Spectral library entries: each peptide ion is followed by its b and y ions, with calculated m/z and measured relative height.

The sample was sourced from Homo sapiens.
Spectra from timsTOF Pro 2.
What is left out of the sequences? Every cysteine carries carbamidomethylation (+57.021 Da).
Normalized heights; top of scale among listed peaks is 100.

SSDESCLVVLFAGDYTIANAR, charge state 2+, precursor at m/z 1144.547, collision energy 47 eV
360.199[44] (y3)
431.236[15] (y4)
506.173[53] (b5)
544.320[25] (y5)
645.368[28] (y6)
666.204[54] (b6)
779.288[44] (b7)
878.356[44] (b8)
923.458[13] (y8)
977.424[36] (b9)
980.480[43] (y9)
1051.517[36] (y10)
1090.509[56] (b10)
1198.585[36] (y11)
1237.577[28] (b11)
1308.614[11] (b12)
1311.669[100] (y12)
1410.738[44] (y13)
1509.806[25] (y14)

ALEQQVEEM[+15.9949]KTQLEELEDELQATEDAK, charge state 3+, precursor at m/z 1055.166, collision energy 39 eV
563.267[27] (y5)
570.288[57] (b5)
634.304[65] (y6)
681.325[17] (y12^2+)
762.363[95] (y7)
875.447[37] (y8)
901.927[43] (b15^2+)
958.469[70] (b16^2+)
1022.991[42] (b17^2+)
1080.504[55] (b18^2+)
1119.516[17] (y10)
1201.568[83] (b20^2+)
1202.572[77] (b10)
1248.559[18] (y11)
1361.634[38] (y23^2+)
1361.643[100] (y12)
1619.728[73] (y14)

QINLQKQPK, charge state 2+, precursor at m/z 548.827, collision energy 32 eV
242.150[42] (b2)
500.319[64] (y4)
628.378[100] (y5)
725.430[17] (b6)
741.462[39] (y6)
855.505[51] (y7)

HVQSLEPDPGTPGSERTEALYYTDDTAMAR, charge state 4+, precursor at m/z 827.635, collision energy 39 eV
365.193[67] (b3)
377.197[72] (y3)
452.225[30] (b4)
549.281[30] (y5)
581.280[25] (b11^2+)
664.308[65] (y6)
694.352[73] (b6)
779.335[11] (y7)
880.383[65] (y8)
1025.463[48] (y18^2+)
1043.446[11] (y9)
1051.511[100] (b20^2+)
1073.989[86] (y19^2+)
1133.043[27] (b21^2+)
1161.553[30] (b11)
1201.550[23] (y22^2+)
1206.510[15] (y10)

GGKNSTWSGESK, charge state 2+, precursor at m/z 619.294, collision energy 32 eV
243.145[36] (b3)
357.188[38] (b4)
420.209[22] (y4)
507.241[100] (y5)
693.320[66] (y6)
794.368[53] (y7)
881.400[38] (y8)
995.443[39] (y9)
1123.538[22] (y10)

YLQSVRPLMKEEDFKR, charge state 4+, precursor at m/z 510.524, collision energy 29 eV
303.214[53] (y2)
405.213[93] (b3)
412.201[39] (y6^2+)
450.282[93] (y3)
476.248[18] (y7^2+)
565.309[42] (y4)
646.837[38] (y10^2+)
694.352[14] (y5)
724.888[29] (y11^2+)
774.422[67] (y12^2+)
795.403[13] (b13^2+)
817.938[84] (y13^2+)
823.394[100] (y6)
844.468[17] (b7)
881.967[89] (y14^2+)
951.489[26] (y7)
1082.530[29] (y8)
1292.667[78] (y10)

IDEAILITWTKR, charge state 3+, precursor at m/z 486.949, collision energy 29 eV
303.214[65] (y2)
358.161[45] (b3)
404.262[46] (y3)
429.198[28] (b4)
551.343[41] (y9^2+)
590.341[27] (y4)
673.377[100] (y11^2+)
691.389[65] (y5)
804.473[56] (y6)
917.557[9] (y7)

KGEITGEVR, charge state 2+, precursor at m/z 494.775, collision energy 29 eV
186.124[36] (b2)
274.187[100] (y2)
315.166[56] (b3)
403.230[16] (y3)
428.250[34] (b4)
460.251[54] (y4)
561.299[49] (y5)
586.320[24] (b6)
674.383[87] (y6)
803.426[27] (y7)
860.447[79] (y8)

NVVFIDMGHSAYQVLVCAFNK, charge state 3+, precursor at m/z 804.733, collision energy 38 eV
214.119[100] (b2)
313.187[52] (b3)
479.261[12] (y4)
550.763[24] (b10^2+)
586.282[24] (b11^2+)
639.292[11] (y5)
731.843[40] (b13^2+)
738.360[23] (y6)
781.377[82] (b14^2+)
819.407[31] (b7)
851.444[63] (y7)
887.453[78] (b16^2+)
920.429[71] (y16^2+)
950.513[41] (y8)
976.971[23] (y17^2+)
1050.506[49] (y18^2+)
1100.040[36] (y19^2+)
1100.519[44] (b10)
1241.635[26] (y10)
1312.672[70] (y11)
1334.620[39] (b12)
1399.704[11] (y12)